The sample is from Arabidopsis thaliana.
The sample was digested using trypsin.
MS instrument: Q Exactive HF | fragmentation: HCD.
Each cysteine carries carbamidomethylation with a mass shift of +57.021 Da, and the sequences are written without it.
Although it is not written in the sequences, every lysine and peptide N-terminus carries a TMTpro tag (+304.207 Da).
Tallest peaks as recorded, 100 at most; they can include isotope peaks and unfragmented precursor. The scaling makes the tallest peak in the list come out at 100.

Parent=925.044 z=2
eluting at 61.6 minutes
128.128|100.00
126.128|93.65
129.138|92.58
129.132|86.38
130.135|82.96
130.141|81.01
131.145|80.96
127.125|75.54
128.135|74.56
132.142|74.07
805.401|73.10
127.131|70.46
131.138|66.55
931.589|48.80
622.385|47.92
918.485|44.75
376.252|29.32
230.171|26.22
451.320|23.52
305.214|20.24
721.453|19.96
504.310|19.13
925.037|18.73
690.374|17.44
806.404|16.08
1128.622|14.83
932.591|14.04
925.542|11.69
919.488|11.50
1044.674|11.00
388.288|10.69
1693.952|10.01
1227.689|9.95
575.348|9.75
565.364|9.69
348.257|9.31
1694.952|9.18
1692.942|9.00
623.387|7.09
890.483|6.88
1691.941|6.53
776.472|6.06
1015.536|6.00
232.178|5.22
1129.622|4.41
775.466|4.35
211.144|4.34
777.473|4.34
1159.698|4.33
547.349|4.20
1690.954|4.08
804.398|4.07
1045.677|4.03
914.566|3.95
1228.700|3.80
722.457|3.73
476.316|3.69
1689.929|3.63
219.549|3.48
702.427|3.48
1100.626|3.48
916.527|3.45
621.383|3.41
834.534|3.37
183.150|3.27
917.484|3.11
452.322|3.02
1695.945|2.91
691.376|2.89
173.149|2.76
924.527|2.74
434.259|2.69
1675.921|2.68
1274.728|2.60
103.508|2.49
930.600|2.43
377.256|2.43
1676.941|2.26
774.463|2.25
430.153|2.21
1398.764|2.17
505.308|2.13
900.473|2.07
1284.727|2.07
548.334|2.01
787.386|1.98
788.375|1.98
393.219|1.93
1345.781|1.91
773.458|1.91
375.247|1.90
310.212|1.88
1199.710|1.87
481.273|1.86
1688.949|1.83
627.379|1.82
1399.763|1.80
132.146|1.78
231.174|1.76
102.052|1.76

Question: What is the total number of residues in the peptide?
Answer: 12 residues long.

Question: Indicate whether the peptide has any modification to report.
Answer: No reportable modification.

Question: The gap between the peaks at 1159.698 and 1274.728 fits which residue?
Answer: Taking the difference yields 115.030, in agreement with aspartate (D), residue mass 115.027.

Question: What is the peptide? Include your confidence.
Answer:
1. AQADDLPLVGNK - 90%

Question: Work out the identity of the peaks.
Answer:
126.128	tag reporter
127.125	tag reporter
127.131	tag reporter
128.128	tag reporter
128.135	tag reporter
129.132	tag reporter
129.138	tag reporter
130.135	tag reporter
130.141	tag reporter
131.138	tag reporter
131.145	tag reporter
132.142	tag reporter
132.146	tag reporter
183.150	int. LP-CO
211.144	int. LP
305.214	tag ion
310.212	int. PLV
348.257	a1
376.252	b1
377.256	b1 isotope
451.320	y1
452.322	y1 isotope
476.316	a2
504.310	b2
547.349	a3
548.334	y2-NH3
565.364	y2
575.348	b3
622.385	y3
623.387	y3 isotope
690.374	b4
691.376	b4 isotope
721.453	y4
722.457	y4 isotope
787.386	b5-H2O
788.375	b5-NH3
805.401	b5
806.404	b5 isotope
834.534	y5
900.473	b6-H2O
914.566	y6-NH3
916.527	p-NH3++
918.485	b6
919.488	b6 isotope
925.037	p++
925.542	p++ isotope
931.589	y6
932.591	y6 isotope
1015.536	b7
1044.674	y7
1045.677	y7 isotope
1100.626	a8
1128.622	b8
1129.622	b8 isotope
1159.698	y8
1227.689	b9
1228.700	b9 isotope
1274.728	y9
1398.764	b11
1399.763	b11 isotope